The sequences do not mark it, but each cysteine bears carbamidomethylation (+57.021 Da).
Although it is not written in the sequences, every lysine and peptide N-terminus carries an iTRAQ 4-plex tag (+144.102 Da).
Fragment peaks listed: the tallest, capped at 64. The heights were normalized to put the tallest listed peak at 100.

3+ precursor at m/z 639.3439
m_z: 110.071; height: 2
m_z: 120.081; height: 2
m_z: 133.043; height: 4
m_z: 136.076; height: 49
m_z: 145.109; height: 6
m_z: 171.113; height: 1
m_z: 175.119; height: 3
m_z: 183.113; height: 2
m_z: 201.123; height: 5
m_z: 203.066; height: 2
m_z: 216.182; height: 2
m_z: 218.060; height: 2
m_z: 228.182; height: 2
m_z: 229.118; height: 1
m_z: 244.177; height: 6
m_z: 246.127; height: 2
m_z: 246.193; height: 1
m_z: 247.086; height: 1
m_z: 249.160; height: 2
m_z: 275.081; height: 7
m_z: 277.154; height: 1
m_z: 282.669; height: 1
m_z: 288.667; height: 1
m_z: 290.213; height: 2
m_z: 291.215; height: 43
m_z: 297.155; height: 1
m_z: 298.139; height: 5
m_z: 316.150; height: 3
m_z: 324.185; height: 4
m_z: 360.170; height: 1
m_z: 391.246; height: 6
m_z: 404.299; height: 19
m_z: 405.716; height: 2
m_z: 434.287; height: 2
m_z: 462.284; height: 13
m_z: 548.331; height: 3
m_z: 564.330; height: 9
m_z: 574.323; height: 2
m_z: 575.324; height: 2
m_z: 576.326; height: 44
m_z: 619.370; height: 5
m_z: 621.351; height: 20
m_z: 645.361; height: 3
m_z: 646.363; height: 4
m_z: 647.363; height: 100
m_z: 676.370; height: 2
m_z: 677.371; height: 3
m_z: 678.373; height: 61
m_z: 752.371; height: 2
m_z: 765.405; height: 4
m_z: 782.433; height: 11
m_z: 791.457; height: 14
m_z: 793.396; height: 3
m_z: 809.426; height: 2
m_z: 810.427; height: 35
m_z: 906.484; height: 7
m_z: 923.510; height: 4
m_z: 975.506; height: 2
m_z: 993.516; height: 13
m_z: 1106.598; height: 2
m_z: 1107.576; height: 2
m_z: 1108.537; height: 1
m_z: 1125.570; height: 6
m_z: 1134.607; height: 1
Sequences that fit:
* VFANAYLSDLGGCIK | 0.99
Error: -1.0 ppm; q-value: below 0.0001; Organism: Mus musculus; Precursor neutral mass: 1915.010 Da; Residues whose order the peaks leave open: none
Labelled peaks: imm. F at 120.081, imm. C(cam) at 133.043, imm. Y at 136.076, tag ion at 145.109, int. LG at 171.113, int. LS-H2O at 183.113, int. LS at 201.123, int. SD at 203.066, a1 at 216.182, int. GC at 218.060, int. DL at 229.118, b1 at 244.177, int. YL-CO at 249.160, int. GGC at 275.081, int. YL at 277.154, y3²⁺ at 282.669, y1 at 291.215, int. LSD-H2O at 298.139, int. LSD at 316.150, b2 at 391.246, y2 at 404.299, a3 at 434.287, b3 at 462.284, a4 at 548.331, y3 at 564.330, b4 at 576.326, a5 at 619.370, y4 at 621.351, b5 at 647.363, y5 at 678.373, a6 at 782.433, y6 at 791.457, b6-NH3 at 793.396, b6 at 810.427, y7 at 906.484, b7 at 923.510, y8-H2O at 975.506, y8 at 993.516, y9 at 1106.598, b9-NH3 at 1108.537, b9 at 1125.570

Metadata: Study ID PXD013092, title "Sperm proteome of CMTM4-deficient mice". Origin (species): Mus musculus. Sample details: material: sperm; itraq mix: Cmtm4 knockout and wild type. Proteins were cut into peptides with trypsin. The experiment used Q Exactive as its mass spectrometer.